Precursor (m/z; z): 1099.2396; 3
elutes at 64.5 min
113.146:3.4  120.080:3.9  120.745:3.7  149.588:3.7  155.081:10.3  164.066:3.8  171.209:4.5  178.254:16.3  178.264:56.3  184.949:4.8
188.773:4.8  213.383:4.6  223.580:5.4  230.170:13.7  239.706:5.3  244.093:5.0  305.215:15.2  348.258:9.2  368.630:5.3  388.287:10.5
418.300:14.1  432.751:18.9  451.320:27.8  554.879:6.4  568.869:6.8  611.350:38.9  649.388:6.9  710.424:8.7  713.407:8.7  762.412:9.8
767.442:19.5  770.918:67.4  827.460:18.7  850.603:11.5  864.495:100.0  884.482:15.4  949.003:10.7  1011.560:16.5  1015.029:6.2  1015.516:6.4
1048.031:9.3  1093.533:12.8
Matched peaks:
| m/z | ion |
|---|---|
| 120.080 | imm. F |
| 155.081 | int. PG |
| 244.093 | int. NE |
| 305.215 | whole tag |
| 418.300 | b1 |
| 432.751 | y5^2 |
| 451.320 | y1 |
| 568.869 | b5^2 |
| 611.350 | y2 |
| 710.424 | y3 |
| 713.407 | b7^2 |
| 762.412 | b8-17^2 |
| 767.442 | y4 |
| 770.918 | b8^2 |
| 827.460 | b9^2 |
| 850.603 | b2 |
| 864.495 | y5 |
| 884.482 | b10^2 |
| 949.003 | b11^2 |
| 1011.560 | y6 |
| 1093.533 | b13^2 |
Sequences that fit:
1. (+304.21)-IK(+304.21)GTQC(+57.02)EDINEC(+57.02)EVFPGVC(+57.02)K(+304.21) (very strong)
Molecular formula: C123[13C]21H234N30[15N]6O44S3
Calculated mass: 3294.6868 Da
Source protein: Fibrillin-1 (Fbn1, Q61554)
Stretches of unproven order: G3-Q5, C6-E7, C12-E13

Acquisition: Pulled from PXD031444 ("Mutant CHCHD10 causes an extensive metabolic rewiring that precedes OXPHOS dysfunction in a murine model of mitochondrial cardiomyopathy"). Derived from Mus musculus. Sample conditions: material: heart. The digestion used trypsin. Fragmentation was carried out by HCD, with Orbitrap Fusion Lumos as the instrument.